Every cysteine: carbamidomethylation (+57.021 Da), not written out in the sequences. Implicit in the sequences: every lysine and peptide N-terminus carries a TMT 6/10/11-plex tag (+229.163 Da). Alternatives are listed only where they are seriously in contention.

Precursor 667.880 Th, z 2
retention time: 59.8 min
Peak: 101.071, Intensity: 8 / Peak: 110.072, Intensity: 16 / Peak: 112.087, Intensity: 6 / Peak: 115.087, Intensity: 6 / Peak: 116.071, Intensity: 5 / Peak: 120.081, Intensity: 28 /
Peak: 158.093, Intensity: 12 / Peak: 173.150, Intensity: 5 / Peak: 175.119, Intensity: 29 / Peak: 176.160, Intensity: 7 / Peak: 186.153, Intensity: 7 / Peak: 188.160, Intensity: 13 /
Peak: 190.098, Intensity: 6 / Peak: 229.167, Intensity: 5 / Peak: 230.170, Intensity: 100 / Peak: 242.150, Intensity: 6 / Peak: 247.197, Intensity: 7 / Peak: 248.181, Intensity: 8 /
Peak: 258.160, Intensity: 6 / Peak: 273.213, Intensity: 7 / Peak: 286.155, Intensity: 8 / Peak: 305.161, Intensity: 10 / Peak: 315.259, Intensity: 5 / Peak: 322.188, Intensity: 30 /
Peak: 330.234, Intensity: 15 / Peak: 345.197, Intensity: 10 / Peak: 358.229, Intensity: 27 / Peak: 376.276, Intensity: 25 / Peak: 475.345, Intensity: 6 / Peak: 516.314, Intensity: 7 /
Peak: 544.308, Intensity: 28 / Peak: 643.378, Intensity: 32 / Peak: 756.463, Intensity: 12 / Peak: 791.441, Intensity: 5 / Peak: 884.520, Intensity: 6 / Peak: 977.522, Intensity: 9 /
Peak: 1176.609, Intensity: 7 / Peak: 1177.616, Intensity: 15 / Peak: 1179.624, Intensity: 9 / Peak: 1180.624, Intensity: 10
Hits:
#1 QWVIQEFR, probability 0.99
Molecular formula: C60[13C]4H96N15[15N]O15 | Explained intensity: 68% | Backbone bonds with an ion: 7 of 7 | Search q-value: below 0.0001 | From protein: Protein farnesyltransferase/geranylgeranyltransferase type-1 subunit alpha (Fnta, Q61239) | Precursor neutral mass: 1333.745 Da
Fragment ions:
Peak: 101.071, Intensity: 8 Q immonium / Peak: 110.072, Intensity: 16 ? / Peak: 112.087, Intensity: 6 R-NH3 immonium / Peak: 115.087, Intensity: 6 ? / Peak: 116.071, Intensity: 5 ? / Peak: 120.081, Intensity: 28 F immonium /
Peak: 158.093, Intensity: 12 y1-NH3+ / Peak: 173.150, Intensity: 5 ? / Peak: 175.119, Intensity: 29 y1+ / Peak: 176.160, Intensity: 7 ? / Peak: 186.153, Intensity: 7 ? / Peak: 188.160, Intensity: 13 ? /
Peak: 190.098, Intensity: 6 ? / Peak: 229.167, Intensity: 5 ? / Peak: 230.170, Intensity: 100 cleaved tag / Peak: 242.150, Intensity: 6 internal IQ / Peak: 247.197, Intensity: 7 ? / Peak: 248.181, Intensity: 8 ? /
Peak: 258.160, Intensity: 6 internal WV-CO / Peak: 273.213, Intensity: 7 ? / Peak: 286.155, Intensity: 8 internal WV / Peak: 305.161, Intensity: 10 y2-NH3+ / Peak: 315.259, Intensity: 5 ? / Peak: 322.188, Intensity: 30 y2+ /
Peak: 330.234, Intensity: 15 a1+ / Peak: 345.197, Intensity: 10 ? / Peak: 358.229, Intensity: 27 b1+ / Peak: 376.276, Intensity: 25 ? / Peak: 475.345, Intensity: 6 ? / Peak: 516.314, Intensity: 7 a2+ /
Peak: 544.308, Intensity: 28 b2+ / Peak: 643.378, Intensity: 32 b3+ / Peak: 756.463, Intensity: 12 b4+ / Peak: 791.441, Intensity: 5 y6+ / Peak: 884.520, Intensity: 6 b5+ / Peak: 977.522, Intensity: 9 y7+ /
Peak: 1176.609, Intensity: 7 ? / Peak: 1177.616, Intensity: 15 ? / Peak: 1179.624, Intensity: 9 ? / Peak: 1180.624, Intensity: 10 ?

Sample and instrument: Material from Mus musculus was analysed. The enzyme used for digestion was trypsin. The mass spectrometer was Q Exactive HF.